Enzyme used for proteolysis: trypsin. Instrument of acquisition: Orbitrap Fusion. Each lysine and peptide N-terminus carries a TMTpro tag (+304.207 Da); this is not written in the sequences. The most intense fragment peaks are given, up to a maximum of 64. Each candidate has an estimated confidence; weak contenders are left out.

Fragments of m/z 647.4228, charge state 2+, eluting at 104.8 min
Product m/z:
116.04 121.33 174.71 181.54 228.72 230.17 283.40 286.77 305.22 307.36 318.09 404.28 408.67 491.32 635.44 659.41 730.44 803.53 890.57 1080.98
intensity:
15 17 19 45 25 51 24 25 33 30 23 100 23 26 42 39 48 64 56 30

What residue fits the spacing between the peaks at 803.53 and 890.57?
The interval measures 87.04 and matches serine (S), residue mass 87.03.

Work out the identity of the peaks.
635.44 y3, 803.53 y5, 890.57 y6, 404.28 b1, 491.32 b2, 659.41 b4, 730.44 b5, 305.22 whole tag

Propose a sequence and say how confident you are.
VSPAALK, high

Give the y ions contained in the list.
y3, y5 and y6.

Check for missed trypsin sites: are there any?
None were missed.